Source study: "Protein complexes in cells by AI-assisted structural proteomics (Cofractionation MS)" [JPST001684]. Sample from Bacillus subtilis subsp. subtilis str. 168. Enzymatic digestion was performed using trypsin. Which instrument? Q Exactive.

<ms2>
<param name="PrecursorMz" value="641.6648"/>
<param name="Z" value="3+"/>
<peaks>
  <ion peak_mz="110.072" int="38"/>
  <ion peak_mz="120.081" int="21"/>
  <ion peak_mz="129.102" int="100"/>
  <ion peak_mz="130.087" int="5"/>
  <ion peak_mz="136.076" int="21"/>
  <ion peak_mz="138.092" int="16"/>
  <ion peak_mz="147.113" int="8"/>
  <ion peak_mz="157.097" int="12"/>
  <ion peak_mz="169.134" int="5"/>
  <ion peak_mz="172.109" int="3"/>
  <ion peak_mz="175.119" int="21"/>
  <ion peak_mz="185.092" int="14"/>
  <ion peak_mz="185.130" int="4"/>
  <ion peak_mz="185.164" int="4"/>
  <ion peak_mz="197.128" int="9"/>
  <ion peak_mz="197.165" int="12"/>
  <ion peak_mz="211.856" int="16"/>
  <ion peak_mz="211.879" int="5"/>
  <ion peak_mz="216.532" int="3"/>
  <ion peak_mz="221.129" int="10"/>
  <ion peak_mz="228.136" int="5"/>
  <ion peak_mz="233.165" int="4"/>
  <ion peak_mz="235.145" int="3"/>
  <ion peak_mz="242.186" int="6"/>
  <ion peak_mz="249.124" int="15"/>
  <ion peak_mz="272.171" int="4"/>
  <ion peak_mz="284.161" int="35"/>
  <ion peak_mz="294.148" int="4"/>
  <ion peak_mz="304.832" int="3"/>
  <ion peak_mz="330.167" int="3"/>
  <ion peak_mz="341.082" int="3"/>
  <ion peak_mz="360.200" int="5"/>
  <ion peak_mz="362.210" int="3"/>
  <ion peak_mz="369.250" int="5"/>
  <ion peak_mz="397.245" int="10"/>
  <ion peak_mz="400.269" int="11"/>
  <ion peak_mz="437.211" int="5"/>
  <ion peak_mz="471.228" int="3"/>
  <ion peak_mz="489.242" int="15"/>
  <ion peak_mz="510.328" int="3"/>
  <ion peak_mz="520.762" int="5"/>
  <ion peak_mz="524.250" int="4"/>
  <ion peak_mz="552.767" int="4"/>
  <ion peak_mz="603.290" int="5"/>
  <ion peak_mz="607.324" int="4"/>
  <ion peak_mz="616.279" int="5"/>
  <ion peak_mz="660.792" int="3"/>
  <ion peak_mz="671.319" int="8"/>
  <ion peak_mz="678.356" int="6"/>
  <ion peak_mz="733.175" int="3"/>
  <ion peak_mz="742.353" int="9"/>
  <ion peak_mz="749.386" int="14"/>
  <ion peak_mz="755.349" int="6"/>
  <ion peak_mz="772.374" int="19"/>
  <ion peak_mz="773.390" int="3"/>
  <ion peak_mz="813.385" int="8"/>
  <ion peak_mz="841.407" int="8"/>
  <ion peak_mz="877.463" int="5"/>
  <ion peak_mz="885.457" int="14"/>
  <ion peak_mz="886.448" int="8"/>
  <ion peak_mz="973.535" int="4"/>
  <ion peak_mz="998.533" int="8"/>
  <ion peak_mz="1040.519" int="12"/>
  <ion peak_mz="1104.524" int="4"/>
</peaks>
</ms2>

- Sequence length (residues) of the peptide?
  It contains 17 residues.

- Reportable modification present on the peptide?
  Yes. Reportable: oxidation on M16.

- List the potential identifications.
  KITFLDTPGHAAFTTM[Oxidation]R
Certainty: 99%
Close rivals: none found

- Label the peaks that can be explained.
  175.119 y1, 524.250 y4, 671.319 y5, 742.353 y6, 813.385 y7, 1104.524 y10, 552.767 y10^2+, 603.290 y11^2+, 841.407 y15^2+, 242.186 b2, 973.535 b9, 607.324 y5-CH4SO, 678.356 y6-CH4SO, 886.448 y8-CH4SO, 330.167 internal-LDT, 362.210 internal-ITF, 110.072 immonium H, 120.081 immonium F

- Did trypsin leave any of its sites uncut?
  1 missed, following K1.